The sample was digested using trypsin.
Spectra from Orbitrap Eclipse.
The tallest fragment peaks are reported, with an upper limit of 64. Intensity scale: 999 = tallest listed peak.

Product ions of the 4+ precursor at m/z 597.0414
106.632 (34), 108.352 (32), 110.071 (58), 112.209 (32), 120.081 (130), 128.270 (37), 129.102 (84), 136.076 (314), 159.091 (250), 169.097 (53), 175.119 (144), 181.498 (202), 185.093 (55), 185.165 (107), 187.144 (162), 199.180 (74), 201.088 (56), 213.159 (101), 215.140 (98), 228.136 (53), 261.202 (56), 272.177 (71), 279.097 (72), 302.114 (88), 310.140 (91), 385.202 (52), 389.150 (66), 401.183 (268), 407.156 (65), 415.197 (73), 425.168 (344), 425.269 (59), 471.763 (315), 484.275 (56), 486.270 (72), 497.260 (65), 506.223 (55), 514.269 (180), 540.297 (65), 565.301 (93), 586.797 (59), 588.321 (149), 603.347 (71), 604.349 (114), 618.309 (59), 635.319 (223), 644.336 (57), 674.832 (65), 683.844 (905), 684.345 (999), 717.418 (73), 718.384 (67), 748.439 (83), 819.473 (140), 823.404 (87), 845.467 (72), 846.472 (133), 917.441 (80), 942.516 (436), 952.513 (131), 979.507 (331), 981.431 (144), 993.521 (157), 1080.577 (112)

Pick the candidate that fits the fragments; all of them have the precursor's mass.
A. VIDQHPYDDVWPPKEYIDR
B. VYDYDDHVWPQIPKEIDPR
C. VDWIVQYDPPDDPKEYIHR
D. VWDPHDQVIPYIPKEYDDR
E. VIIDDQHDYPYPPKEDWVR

Option C. For the b and y ions, the match counts are 2 for A, 3 for B, 11 for C, 2 for D and 3 for E.

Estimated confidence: 0.99
Peak assignments:
| m/z | ion |
|---|---|
| 175.119 | y(1)+ |
| 425.269 | y(3)+ |
| 588.321 | y(4)+ |
| 845.467 | y(6)+ |
| 942.516 | y(7)+ |
| 471.763 | y(7)++ |
| 586.797 | y(9)++ |
| 635.319 | y(10)++ |
| 683.844 | y(11)++ |
| 401.183 | b(3)+ |
| 514.269 | b(4)+ |
| 674.832 | y(11)-H2O++ |
| 486.270 | a(4)+ |
| 310.140 | internal DPP |
| 407.156 | internal QYD |
| 415.197 | internal DWI |
| 425.168 | internal DPPD |
| 506.223 | internal VQYD |
| 110.071 | immonium H |
| 136.076 | immonium Y |
| 159.091 | immonium W |
| 684.345 | y(11)++ iso1 |